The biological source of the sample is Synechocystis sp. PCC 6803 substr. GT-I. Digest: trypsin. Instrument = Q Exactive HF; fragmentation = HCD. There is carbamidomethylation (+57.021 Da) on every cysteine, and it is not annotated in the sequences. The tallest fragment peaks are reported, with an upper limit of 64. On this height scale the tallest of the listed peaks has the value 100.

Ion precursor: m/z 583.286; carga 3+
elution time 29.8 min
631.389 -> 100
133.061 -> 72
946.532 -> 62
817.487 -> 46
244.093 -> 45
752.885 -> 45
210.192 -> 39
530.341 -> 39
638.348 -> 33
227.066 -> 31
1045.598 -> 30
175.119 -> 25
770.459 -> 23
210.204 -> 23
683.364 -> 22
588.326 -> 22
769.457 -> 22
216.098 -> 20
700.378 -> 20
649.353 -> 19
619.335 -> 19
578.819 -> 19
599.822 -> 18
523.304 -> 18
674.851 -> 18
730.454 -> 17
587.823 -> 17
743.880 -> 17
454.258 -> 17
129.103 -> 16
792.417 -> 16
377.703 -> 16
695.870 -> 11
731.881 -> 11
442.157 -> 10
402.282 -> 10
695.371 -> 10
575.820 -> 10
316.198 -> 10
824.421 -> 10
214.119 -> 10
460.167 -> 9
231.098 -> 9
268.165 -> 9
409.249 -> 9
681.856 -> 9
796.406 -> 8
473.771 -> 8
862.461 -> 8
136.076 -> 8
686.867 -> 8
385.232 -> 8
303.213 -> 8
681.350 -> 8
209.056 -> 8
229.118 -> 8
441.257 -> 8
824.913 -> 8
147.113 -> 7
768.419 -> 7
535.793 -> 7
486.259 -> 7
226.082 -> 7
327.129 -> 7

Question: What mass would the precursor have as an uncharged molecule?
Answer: 1746.836 Da, from (m/z − 1.00728) × 3.

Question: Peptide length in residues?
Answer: Residue count: 16.

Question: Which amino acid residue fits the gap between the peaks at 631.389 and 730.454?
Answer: The distance between the peaks is 99.065, which fits the residue mass of valine (V), 99.068.

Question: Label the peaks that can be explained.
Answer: 175.12 y1 +R, 303.21 y2 +K, 402.28 y3 +V, 530.34 y5 +GA, 631.39 y6 +T, 316.20 y6²⁺, 730.45 y7 +V, 817.49 y8 +S, 409.25 y8²⁺, 946.53 y9 +E, 473.77 y9²⁺, 1045.60 y10 +V, 523.30 y10²⁺, 587.82 y11²⁺ +E, 638.35 y12²⁺ +T, 695.37 y13²⁺ +N, 752.89 y14²⁺ +D, 244.09 b2 +DQ, 578.82 y11-H2O²⁺, 743.88 y14-H2O²⁺, 226.08 b2-H2O, 227.07 b2-NH3, 216.10 a2, 229.12 internal-EV, 231.10 internal-TE, 460.17 internal-DNTE, 588.33 y11²⁺ isotope, 695.87 y13²⁺ isotope

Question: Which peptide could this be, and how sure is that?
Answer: DQDNTEVESVTGAVKR (0.99)

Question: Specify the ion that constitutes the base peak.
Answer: The identity of the m/z 631.389 peak is y6: the last 6 residues (TGAVKR), charge 1+.

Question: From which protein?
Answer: Slr0962 protein (slr0962, P72852), residues 124 to 139.